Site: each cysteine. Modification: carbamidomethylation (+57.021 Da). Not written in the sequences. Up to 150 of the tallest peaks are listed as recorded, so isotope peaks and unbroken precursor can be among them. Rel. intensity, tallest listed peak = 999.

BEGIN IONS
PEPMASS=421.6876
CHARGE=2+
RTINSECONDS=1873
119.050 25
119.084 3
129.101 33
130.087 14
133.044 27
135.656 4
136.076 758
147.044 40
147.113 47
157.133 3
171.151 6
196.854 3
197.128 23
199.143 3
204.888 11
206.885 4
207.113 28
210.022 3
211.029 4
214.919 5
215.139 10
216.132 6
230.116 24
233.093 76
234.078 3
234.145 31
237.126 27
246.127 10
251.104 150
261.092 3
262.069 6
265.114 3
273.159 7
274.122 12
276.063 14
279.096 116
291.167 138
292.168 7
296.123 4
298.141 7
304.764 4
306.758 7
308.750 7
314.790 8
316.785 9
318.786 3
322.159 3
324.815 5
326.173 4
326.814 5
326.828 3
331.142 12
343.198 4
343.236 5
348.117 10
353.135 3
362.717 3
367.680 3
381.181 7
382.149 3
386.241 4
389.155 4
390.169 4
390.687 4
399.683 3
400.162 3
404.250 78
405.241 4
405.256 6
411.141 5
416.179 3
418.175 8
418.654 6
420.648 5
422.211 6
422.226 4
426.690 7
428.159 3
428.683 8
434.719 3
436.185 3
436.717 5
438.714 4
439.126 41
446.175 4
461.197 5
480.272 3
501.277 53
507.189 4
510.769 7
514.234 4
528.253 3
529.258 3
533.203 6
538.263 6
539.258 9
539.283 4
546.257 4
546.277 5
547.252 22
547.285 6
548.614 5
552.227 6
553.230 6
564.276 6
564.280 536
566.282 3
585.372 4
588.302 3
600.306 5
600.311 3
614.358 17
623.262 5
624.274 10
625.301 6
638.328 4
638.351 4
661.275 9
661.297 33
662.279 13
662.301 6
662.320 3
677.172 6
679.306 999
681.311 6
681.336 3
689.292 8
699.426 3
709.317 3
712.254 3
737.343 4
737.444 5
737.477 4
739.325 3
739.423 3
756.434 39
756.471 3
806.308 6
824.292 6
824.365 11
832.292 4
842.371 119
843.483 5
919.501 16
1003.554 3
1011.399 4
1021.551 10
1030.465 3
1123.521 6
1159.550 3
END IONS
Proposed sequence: YDCLGSK (99%)
Modifications: only the fixed ones
Formula: C35H55N9O13S
Theoretical neutral mass: 841.3640 Da
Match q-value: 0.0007
Precursor neutral mass: 841.361 Da
Order taken from the database: none
Ion assignments: y1-H2O+ = 129.101; y1-NH3+ = 130.087; imm. C(cam) = 133.044; imm. Y = 136.076; y1+ = 147.113; y2-H2O+ = 216.132; y2+ = 234.145; int(CL-CO) = 246.127; a2+ = 251.104; b2-H2O+ = 261.092; y3-H2O+ = 273.159; int(CL) = 274.122; int(DC) = 276.063; b2+ = 279.096; y3+ = 291.167; y3+ iso1 = 292.168; int(CLG) = 331.142; y4-H2O+ = 386.241; y4+ = 404.250; y4+ iso1 = 405.256; int(CLGS) = 418.175; b3+ = 439.126; y5-H2O+ = 546.277; y5-NH3+ = 547.252; y5+ = 564.280; y6-H2O+ = 661.297; y6-NH3+ = 662.279; y6-H2O+ iso1 = 662.301; y6+ = 679.306; precursor+ = 842.371

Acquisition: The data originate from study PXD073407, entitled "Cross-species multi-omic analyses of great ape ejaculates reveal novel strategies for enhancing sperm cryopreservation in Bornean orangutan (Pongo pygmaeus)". Species listed for the study: Pan troglodytes and Pongo pygmaeus. Recorded for this sample: material: sperm cells. Proteolytic enzyme: trypsin. Analysis was carried out on Orbitrap Fusion.